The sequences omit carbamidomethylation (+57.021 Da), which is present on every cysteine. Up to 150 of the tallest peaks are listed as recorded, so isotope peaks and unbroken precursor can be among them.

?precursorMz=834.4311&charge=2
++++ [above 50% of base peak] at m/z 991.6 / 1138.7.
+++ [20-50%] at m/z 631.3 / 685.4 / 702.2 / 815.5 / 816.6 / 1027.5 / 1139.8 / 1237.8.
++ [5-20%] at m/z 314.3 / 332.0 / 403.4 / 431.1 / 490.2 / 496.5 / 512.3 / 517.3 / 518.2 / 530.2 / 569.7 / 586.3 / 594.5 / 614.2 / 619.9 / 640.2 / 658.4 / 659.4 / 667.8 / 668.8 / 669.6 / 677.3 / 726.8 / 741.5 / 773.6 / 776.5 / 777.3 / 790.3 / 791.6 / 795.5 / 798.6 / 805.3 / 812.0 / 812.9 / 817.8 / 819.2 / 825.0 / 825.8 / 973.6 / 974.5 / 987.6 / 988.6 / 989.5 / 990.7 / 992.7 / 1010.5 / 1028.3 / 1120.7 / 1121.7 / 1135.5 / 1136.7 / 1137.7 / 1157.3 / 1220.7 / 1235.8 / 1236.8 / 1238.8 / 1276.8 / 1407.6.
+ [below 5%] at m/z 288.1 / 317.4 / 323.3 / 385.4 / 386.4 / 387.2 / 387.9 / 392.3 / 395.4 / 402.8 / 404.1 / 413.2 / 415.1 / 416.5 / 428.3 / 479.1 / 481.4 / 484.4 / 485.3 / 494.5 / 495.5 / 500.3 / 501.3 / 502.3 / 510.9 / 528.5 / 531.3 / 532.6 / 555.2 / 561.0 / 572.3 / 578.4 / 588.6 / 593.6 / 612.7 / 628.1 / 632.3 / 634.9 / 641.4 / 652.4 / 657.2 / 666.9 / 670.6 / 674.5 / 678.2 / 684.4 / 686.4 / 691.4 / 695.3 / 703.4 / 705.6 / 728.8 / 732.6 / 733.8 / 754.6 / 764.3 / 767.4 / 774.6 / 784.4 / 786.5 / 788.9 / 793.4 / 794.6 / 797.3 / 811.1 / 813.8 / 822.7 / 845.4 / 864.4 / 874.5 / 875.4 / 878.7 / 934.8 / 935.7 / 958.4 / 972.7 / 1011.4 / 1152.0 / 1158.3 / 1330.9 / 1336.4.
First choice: DTDVVFPVHFLMNK(+6) (prob. 0.99)
Modifications: a heavy SILAC label on K14
Chemical formula: C71[13C]6H116N18O21S
Mass error: -0.5 ppm
From protein: Nucleoporin NUP157 (NUP157, P40064)
Location: 1278-1291
Species: Saccharomyces cerevisiae
Observed mass: 1666.848 Da
Peak assignments: y5 at 658.4; y6 at 795.5; y8 at 991.6; y9 at 1138.7; y10 at 1237.8; y11^2 at 668.8; b3 at 332.0; b4 at 431.1; b5 at 530.2; b6 at 677.3; b9 at 1010.5; b3-18 at 314.3; b4-18 at 413.2; b5-18 at 512.3; a5 at 502.3; y6-18 or y13^2 at 777.3; b5 M+1 at 531.3; b6 M+1 at 678.2; y8 M+1 at 992.7; b9 M+1 at 1011.4; y9 M+1 at 1139.8; y10 M+1 at 1238.8

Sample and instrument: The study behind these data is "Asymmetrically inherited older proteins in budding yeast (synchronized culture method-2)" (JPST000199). The material is from Saccharomyces cerevisiae. Recorded for this sample: run type: fraction series; material: mother cells; time: one synchronized cell cycle from virgin G1 cells; fraction: 8. The protease here was trypsin. The mass spectrometer used for acquisition was LTQ Orbitrap. Fragment masses are of low resolution, good to about 0.5 m/z.